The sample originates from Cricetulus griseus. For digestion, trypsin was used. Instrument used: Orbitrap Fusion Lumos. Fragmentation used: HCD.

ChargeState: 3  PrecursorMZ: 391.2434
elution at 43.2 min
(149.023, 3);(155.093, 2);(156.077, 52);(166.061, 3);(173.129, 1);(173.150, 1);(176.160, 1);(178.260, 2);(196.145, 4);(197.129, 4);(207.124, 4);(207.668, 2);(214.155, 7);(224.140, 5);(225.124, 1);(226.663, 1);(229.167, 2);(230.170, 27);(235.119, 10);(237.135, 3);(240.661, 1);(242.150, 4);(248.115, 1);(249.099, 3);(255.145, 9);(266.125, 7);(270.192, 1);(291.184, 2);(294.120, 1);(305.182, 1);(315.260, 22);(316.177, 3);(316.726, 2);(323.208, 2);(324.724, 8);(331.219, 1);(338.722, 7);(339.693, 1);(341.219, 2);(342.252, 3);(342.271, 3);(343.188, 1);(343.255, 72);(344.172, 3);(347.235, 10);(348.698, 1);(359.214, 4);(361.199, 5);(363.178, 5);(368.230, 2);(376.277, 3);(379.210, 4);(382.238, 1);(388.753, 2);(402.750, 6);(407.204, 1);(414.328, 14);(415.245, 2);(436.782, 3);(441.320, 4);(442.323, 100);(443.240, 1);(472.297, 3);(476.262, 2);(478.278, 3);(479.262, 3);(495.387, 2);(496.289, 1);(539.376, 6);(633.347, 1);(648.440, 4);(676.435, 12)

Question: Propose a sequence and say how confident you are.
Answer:
- [+229.1629]-LVPHQLVH (confidence 99%)

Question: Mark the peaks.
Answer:
y1: 156.077
VP internal: 197.129
PH-CO internal: 207.124
QL-CO internal: 214.155
tag ion: 230.170
PH internal: 235.119
y2-H2O: 237.135
QL internal: 242.150
y2: 255.145
HQ internal: 266.125
a1: 315.260
b4++: 338.722
QLV internal: 341.219
b1: 343.255
PHQ internal: 363.178
y3: 368.230
HQL internal: 379.210
b5++: 402.750
a2: 414.328
b2: 442.323
PHQL internal: 476.262
y4-H2O: 478.278
y4-NH3: 479.262
y4: 496.289
b3: 539.376
y5: 633.347
a4: 648.440
b4: 676.435

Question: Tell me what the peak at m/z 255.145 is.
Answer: The peak at m/z 255.145 is assigned to y2, which represents the last 2 residues (VH), charge 1+.

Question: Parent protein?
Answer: Cytochrome c oxidase subunit 5B, mitochondrial (LOC100768321, G3H1Q7), residues 122 to 129.

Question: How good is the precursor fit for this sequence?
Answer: The calculated value is m/z 391.2431, and the resulting error is +0.6 ppm.